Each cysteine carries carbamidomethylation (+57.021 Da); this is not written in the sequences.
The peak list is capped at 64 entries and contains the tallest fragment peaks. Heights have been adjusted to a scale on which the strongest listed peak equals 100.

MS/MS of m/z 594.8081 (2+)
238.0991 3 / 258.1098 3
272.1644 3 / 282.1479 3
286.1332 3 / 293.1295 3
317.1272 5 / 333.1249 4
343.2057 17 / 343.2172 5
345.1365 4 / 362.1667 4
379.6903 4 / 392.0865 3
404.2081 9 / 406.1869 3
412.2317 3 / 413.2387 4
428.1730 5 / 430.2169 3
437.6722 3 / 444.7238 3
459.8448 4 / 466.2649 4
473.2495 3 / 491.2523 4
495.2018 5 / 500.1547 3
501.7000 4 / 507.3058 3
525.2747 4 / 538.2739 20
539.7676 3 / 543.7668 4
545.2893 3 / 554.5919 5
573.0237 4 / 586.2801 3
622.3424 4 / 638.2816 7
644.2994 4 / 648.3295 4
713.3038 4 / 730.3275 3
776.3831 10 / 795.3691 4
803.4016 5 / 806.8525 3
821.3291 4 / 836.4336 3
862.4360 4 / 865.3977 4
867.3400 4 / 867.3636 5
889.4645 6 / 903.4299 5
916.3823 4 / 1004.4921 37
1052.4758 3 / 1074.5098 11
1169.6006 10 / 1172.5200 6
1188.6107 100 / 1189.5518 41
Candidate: not identified
Measured neutral mass: 1187.602 Da

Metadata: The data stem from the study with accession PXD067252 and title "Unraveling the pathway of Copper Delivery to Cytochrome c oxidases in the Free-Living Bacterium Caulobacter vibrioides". This one is from Caulobacter vibrioides NA1000. Conditions of this sample: strain: NA1000; material: whole cells. Enzymatic digestion was performed using trypsin. Data were collected on timsTOF Pro.